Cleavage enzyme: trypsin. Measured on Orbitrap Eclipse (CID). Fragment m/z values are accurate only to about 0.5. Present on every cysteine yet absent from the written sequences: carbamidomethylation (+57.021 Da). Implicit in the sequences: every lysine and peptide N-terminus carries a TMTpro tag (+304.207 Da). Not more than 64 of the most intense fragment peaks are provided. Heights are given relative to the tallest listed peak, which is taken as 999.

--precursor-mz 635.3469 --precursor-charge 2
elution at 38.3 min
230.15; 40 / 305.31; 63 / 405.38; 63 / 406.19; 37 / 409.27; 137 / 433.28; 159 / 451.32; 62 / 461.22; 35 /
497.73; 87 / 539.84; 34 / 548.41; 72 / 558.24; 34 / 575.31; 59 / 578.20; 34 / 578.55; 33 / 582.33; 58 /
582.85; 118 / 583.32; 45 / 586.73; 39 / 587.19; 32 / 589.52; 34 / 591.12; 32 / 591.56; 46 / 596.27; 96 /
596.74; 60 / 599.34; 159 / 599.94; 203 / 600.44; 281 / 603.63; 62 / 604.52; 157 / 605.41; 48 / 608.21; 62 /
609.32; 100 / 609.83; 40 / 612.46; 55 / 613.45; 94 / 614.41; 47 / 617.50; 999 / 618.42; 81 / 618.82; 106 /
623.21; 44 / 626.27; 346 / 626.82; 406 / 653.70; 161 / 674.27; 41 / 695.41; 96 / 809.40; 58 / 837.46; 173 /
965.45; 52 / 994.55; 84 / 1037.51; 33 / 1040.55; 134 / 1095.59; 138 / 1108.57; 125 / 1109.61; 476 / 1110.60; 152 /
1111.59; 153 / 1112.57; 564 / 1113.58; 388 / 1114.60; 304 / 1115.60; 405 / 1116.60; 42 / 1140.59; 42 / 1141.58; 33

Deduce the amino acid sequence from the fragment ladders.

The precursor, m/z 635.3469 with charge state 2+, has neutral mass 1268.679 Da.

y ions: C-terminus first, starting mass water plus a proton (19.018):
y(n) 461.22: +442.20 = a gap (residues unknown)
y(n) 575.31: +114.09 = N
y(n) 674.27: +98.96 = V
y(n) 837.46: +163.19 = Y
From the final y ion to the full peptide (MH+): 432.23 = Q with the terminal +304.21

b ions: N-terminus first, starting mass one proton (1.007):
b1 433.28: +432.27 = Q with the terminal +304.21
b2 596.27: +162.99 = Y
b3 695.41: +99.14 = V
b4 809.40: +113.99 = N
b6 994.55: +185.15 = possibly A + N, or G + Q
b7 1095.59: +101.04 = T
From the last b ion up to MH+ less water: 156.09 = R

That gives QYVN<gap 185.15>TR; these steps do not settle the rest.

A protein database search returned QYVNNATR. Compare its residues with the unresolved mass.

Gap 185.15 -> NA (185.080)
Whole peptide: calculated 1268.680 Da, measured 1268.679.

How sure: 0.99
Assignments: 461.22 (y4), 575.31 (y5), 674.27 (y6), 837.46 (y7), 433.28 (b1), 596.27 (b2), 695.41 (b3), 809.40 (b4), 994.55 (b6), 1095.59 (b7), 558.24 (y5-NH3), 578.20 (b2-H2O), 405.38 (a1), 626.82 (precursor-H2O++)